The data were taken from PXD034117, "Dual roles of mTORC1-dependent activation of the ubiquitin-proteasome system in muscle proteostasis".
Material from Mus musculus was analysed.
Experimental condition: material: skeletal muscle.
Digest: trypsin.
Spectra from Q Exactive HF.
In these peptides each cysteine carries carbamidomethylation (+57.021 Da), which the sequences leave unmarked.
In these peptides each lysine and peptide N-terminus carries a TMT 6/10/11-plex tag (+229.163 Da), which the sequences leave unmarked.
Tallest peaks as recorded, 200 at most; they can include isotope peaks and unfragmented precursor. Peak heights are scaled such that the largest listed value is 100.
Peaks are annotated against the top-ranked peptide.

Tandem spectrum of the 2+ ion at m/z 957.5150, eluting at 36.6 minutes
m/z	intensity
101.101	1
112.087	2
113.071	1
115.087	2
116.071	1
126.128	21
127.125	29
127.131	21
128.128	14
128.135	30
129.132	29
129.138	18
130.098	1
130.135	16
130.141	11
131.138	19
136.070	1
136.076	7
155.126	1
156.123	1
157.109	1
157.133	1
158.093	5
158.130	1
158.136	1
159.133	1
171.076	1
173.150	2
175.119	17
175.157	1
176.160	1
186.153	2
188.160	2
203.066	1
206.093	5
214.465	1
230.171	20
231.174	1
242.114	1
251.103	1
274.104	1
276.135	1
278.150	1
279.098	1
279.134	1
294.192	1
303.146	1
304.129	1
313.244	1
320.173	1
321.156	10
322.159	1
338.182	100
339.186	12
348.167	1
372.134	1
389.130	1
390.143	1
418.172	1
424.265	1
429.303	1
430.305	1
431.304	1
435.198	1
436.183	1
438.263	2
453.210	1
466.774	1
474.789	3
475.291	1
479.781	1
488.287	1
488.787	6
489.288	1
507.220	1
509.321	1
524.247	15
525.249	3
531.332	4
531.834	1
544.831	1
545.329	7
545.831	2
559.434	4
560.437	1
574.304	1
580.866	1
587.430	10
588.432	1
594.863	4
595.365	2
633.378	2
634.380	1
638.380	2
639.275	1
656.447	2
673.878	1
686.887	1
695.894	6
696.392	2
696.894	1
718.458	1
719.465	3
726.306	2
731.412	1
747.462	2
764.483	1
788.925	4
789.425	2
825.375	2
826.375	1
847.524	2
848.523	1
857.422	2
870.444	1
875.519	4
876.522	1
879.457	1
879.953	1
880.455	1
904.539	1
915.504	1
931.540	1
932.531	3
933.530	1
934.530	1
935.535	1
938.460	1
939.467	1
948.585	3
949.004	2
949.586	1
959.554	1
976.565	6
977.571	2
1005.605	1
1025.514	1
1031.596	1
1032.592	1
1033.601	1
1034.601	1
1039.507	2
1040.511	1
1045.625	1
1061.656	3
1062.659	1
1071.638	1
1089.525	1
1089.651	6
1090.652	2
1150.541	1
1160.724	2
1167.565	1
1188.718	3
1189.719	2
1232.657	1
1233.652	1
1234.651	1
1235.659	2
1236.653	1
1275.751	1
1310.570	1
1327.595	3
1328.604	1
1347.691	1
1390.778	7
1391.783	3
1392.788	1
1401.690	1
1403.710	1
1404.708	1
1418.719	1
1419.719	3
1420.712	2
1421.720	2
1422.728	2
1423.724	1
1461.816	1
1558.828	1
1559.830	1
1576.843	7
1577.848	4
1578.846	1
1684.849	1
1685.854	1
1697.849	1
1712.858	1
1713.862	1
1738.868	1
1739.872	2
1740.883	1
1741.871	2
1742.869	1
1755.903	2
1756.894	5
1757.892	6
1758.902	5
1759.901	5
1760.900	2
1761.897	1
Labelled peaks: 112.087 imm R-NH3, 126.128 reporter ion, 127.125 reporter ion, 127.131 reporter ion, 128.128 reporter ion, 128.135 reporter ion, 129.132 reporter ion, 129.138 reporter ion, 130.135 reporter ion, 130.141 reporter ion, 131.138 reporter ion, 136.076 imm Y, 157.109 y1-H2O, 158.093 y1-NH3, 175.119 y1, 203.066 int SD, 230.171 whole tag, 231.174 whole tag isotope, 251.103 int DY-CO, 274.104 int SDA, 279.098 int DY, 320.173 y2-H2O, 321.156 y2-NH3, 322.159 y2-NH3 isotope, 338.182 y2, 339.186 y2 isotope, 372.134 int CQT-H2O, 389.130 int SDAD, 390.143 int CQT, 435.198 y3-H2O, 436.183 y3-NH3, 453.210 y3, 507.220 y4-NH3, 524.247 y4, 525.249 y4 isotope, 559.434 a1, 560.437 a1 isotope, 587.430 b1, 588.432 b1 isotope, 594.863 b6 2+, 595.365 b6 2+ isotope, 638.380 b7 2+, 639.275 y5, 686.887 b8-H2O 2+, 695.894 b8 2+, 696.392 b8 2+ isotope, 696.894 b8 2+ 2nd isotope, 719.465 a2, 726.306 y6, 731.412 b9 2+, 747.462 b2, 788.925 b10 2+, 789.425 b10 2+ isotope, 825.375 y7, 826.375 y7 isotope, 847.524 a3, 848.523 a3 isotope, 875.519 b3, 876.522 b3 isotope, 938.460 y8, 939.467 y8 isotope, 949.004 parent-NH3 2+, 976.565 b4, 977.571 b4 isotope, 1039.507 y9, 1040.511 y9 isotope, 1061.656 a5, 1062.659 a5 isotope, 1071.638 b5-H2O, 1089.651 b5, 1090.652 b5 isotope, 1150.541 y10-NH3, 1160.724 a6, 1167.565 y10, 1188.718 b6, 1189.719 b6 isotope, 1275.751 b7, 1310.570 y11-NH3, 1327.595 y11, 1328.604 y11 isotope, 1390.778 b8, 1391.783 b8 isotope, 1392.788 b8 2nd isotope, 1461.816 b9, 1558.828 b10-H2O, 1559.830 b10-NH3, 1576.843 b10, 1577.848 b10 isotope, 1578.846 b10 2nd isotope
Peptide candidates: {"KCQTLVSDADYR": "99%"}
Modified residues: only the fixed ones | Chemical formula: C76[13C]8H138N20[15N]2O26S | Precursor mass error: +3.8 ppm | Share of listed intensity explained: 78% | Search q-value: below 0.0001 | Species: Mus musculus | Measured neutral mass: 1913.015 Da | Residues the ladder does not order: none